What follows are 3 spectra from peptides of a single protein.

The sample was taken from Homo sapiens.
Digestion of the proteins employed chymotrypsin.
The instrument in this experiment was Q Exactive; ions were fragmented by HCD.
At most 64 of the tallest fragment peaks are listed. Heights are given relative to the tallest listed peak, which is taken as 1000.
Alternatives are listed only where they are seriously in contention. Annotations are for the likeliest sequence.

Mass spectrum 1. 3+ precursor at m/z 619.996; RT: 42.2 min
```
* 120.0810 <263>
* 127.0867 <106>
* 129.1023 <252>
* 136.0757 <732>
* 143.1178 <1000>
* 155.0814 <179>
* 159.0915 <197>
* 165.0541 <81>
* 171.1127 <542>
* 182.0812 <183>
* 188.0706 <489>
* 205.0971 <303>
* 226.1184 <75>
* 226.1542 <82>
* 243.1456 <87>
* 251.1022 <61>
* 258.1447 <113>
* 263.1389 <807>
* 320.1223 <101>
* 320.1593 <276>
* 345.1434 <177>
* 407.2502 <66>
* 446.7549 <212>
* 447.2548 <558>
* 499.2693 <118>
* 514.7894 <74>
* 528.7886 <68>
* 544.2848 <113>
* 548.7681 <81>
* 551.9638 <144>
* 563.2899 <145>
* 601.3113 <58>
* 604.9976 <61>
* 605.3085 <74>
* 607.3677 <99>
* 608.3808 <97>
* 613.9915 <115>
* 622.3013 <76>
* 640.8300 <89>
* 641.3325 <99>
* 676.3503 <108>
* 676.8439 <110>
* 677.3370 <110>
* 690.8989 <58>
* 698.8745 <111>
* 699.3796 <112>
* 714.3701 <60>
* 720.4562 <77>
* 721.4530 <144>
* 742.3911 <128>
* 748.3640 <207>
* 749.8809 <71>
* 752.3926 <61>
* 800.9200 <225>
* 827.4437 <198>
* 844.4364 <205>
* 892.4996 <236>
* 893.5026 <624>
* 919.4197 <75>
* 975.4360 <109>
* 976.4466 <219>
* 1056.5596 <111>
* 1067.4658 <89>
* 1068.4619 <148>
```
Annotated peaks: a_2 = 143.1178; imm(W) = 159.0915; b_2 = 171.1127; y_1 = 205.0971; b_3 = 258.1447; y_2 = 320.1223; int ATGD = 345.1434; b_10(2+) = 499.2693; y_16(3+) = 563.2899; precursor-H2O(3+) = 613.9915; b_14(2+) = 690.8989; y_7 = 748.3640; y_14(2+) = 752.3926; y_15(2+) = 800.9200; b_17(2+) = 827.4437; y_16(2+) = 844.4364
ID: GLSPKKVGDDIAKATGDW [0.99]
Likely interfering peptide: GINKMGGMEGPF [z=2] - y_2 = 263.1389; y_3 = 320.1593; b_6 = 601.3113; b_10 = 975.4360; y_10 = 1067.4658

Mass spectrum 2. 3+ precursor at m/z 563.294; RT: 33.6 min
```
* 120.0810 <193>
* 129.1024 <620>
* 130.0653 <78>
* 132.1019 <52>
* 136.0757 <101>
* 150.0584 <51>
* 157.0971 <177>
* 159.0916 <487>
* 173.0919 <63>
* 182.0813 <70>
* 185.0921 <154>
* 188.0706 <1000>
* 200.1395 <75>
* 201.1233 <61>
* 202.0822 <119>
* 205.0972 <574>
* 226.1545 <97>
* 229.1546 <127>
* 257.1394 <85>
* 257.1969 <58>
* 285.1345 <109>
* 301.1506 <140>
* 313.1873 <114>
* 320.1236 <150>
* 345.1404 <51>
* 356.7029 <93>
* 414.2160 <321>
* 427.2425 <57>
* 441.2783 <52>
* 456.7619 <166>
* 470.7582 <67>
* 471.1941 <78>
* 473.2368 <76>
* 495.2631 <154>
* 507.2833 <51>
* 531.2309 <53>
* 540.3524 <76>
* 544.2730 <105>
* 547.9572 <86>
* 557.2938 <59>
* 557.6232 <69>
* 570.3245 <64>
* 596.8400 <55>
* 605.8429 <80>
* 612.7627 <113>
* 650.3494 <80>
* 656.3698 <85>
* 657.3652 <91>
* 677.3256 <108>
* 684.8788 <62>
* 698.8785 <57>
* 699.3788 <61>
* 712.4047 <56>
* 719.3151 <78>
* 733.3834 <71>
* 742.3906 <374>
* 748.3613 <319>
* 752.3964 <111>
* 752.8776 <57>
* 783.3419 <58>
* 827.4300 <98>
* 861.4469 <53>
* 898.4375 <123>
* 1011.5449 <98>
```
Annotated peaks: b_3(2+) = 157.0971; imm(W) = 159.0916; int AT = 173.0919; b_2 = 185.0921; int AK = 200.1395; y_1 = 205.0972; int PK = 226.1545; int KK = 257.1969; b_3 = 313.1873; y_2 = 320.1236; int ATGD = 345.1404; b_7(2+) = 356.7029; b_8(2+) = 414.2160; b_4 = 441.2783; b_9(2+) = 470.7582; b_5 = 540.3524; precursor-H2O(3+) = 557.2938; precursor-NH3(3+) = 557.6232; b_11(2+) = 570.3245; b_12-H2O(2+) = 596.8400; b_12(2+) = 605.8429; b_13(2+) = 656.3698; y_6 = 677.3256; b_14(2+) = 684.8788; b_7 = 712.4047; b_15-H2O(2+) = 733.3834; b_15(2+) = 742.3906; y_7 = 748.3613; y_14(2+) = 752.3964; b_8 = 827.4300; y_8 = 861.4469; b_10 = 1011.5449
ID: SPKKVGDDIAKATGDW [0.99]

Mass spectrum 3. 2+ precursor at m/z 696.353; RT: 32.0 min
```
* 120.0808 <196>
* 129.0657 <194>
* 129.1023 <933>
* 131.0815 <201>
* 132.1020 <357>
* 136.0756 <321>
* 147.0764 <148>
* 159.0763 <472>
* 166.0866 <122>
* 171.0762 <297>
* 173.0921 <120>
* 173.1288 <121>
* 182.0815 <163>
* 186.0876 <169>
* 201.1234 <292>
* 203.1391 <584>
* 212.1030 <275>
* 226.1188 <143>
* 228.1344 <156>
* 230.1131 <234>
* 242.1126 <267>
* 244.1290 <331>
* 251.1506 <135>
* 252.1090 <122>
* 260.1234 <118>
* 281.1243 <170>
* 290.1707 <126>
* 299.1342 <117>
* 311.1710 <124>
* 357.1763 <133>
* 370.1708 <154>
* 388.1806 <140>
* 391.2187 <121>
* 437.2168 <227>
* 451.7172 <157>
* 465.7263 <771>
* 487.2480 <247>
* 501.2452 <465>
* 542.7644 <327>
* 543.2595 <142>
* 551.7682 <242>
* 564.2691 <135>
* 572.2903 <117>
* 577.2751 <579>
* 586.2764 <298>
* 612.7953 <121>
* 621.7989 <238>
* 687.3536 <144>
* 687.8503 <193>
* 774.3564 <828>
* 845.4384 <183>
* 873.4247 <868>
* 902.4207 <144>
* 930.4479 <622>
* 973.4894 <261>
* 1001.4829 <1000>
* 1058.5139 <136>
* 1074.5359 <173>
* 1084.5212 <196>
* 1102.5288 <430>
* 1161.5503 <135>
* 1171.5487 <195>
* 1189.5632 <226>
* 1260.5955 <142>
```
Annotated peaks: int GA = 129.0657; int TG-CO = 131.0815; y_1 = 132.1020; int TG = 159.0763; int AT = 173.0921; y_2 = 203.1391; int GAT-H2O = 212.1030; int VGA = 228.1344; int GAT = 230.1131; int ATS-H2O = 242.1126; int ATS = 260.1234; y_3 = 290.1707; int EVGA = 357.1763; y_4 = 391.2187; b_8(2+) = 437.2168; b_9(2+) = 465.7263; b_10(2+) = 501.2452; b_11-H2O(2+) = 542.7644; b_11-NH3(2+) = 543.2595; b_11(2+) = 551.7682; b_12-H2O(2+) = 586.2764; b_13-H2O(2+) = 621.7989; b_7 = 774.3564; b_8 = 873.4247; b_9 = 930.4479; a_10 = 973.4894; b_10 = 1001.4829; a_11 = 1074.5359; b_11-H2O = 1084.5212; b_11 = 1102.5288; b_12-H2O = 1171.5487; b_12 = 1189.5632; b_13 = 1260.5955
ID: LRC[Carbamidomethyl]TGGEVGATSAL [0.99]

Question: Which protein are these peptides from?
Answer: Large ribosomal subunit protein uL11 (RPL12, P30050).

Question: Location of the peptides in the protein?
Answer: LRCTGGEVGATSAL (15-28), GLSPKKVGDDIAKATGDW (36-53), SPKKVGDDIAKATGDW (38-53).

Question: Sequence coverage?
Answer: Coverage 19% (32/165 residues).